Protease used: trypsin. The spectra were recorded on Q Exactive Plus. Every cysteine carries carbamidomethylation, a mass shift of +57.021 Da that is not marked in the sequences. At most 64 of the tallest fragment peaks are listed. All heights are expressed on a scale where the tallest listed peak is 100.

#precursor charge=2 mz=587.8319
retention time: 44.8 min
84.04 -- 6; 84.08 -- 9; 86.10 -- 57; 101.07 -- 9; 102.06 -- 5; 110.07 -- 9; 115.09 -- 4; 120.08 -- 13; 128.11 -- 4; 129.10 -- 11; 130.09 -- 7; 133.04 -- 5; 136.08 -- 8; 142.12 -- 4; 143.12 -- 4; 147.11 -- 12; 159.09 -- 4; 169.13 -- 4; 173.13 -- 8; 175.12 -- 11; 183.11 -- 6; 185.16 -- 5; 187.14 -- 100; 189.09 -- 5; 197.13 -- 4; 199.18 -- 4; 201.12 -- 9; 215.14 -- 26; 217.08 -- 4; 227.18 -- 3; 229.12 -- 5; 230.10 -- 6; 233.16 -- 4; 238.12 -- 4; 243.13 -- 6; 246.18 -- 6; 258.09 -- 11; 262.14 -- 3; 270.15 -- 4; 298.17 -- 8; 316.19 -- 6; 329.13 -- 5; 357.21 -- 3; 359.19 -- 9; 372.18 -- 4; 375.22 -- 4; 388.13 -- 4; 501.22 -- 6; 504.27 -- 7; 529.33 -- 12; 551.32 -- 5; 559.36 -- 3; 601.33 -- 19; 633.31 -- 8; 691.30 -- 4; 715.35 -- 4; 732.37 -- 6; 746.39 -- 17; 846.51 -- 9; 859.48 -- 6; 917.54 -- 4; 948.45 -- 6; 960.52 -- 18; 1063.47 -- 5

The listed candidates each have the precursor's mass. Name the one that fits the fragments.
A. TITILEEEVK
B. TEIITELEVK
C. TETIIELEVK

TITILEEEVK, option A.

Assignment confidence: near certain
Assigned peaks:
m/z 147.11: y1
m/z 246.18: y2
m/z 375.22: y3
m/z 504.27: y4
m/z 633.31: y5
m/z 746.39: y6
m/z 859.48: y7
m/z 960.52: y8
m/z 215.14: b2
m/z 316.19: b3
m/z 129.10: y1-H2O
m/z 130.09: y1-NH3
m/z 357.21: y3-H2O
m/z 197.13: b2-H2O
m/z 298.17: b3-H2O
m/z 187.14: a2
m/z 199.18: internal IL-CO
m/z 201.12: internal EV-CO
m/z 227.18: internal IL
m/z 229.12: internal EV
m/z 243.13: internal LE
m/z 372.18: internal LEE
m/z 388.13: internal EEE
m/z 501.22: internal LEEE
m/z 84.04: immonium E-H2O
m/z 84.08: immonium K-NH3
m/z 86.10: immonium L/I
m/z 102.06: immonium E